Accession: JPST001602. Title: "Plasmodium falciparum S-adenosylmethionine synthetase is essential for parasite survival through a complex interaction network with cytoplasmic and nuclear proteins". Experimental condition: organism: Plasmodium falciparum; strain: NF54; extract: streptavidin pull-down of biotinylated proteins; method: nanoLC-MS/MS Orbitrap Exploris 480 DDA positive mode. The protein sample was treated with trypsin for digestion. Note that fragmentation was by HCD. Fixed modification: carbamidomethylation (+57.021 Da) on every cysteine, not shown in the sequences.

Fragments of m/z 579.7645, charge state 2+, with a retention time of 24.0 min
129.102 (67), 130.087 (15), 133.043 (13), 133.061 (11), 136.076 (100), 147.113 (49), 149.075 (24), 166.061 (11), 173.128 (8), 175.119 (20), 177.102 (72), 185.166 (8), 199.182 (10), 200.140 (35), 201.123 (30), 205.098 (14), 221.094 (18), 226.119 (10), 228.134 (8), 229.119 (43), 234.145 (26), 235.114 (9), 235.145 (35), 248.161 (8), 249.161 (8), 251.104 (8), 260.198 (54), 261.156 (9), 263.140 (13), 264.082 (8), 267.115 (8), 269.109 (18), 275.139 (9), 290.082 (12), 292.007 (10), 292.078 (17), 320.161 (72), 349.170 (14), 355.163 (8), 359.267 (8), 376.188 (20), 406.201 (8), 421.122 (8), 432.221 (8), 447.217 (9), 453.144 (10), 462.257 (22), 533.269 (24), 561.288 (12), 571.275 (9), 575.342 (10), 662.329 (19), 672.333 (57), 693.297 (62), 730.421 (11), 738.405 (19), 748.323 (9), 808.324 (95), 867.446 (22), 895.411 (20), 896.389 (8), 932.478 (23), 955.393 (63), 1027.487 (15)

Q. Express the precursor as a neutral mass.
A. Computed: 1157.514 Da. Method: (m/z − 1.00728) × 2.

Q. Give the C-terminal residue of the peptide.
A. K = lysine.

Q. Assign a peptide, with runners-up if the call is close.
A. MCEYIIDSK, 99%

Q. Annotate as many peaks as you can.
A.
y1+ +K: 147.113
y2+ +S: 234.145
y3+ +D: 349.170
y4+ +I: 462.257
y5+ +I: 575.342
y6+ +Y: 738.405
y7+ +E: 867.446
y8+ +C: 1027.487
b2+ +MC: 292.078
b3+ +E: 421.122
y1-H2O+: 129.102
y1-NH3+: 130.087
a2+: 264.082
int(EYI): 406.201
int(CEY): 453.144
Imm-C(cam): 133.043
Imm-Y: 136.076

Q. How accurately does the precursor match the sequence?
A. Referenced to the computed m/z of 579.7621, the error is +4.1 ppm.

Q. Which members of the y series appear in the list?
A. y1, y2, y3, y4, y5, y6, y7 and y8.

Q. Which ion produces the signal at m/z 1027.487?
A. At m/z 1027.487 the ion is y8+, which denotes the last 8 residues (CEYIIDSK), charge 1+.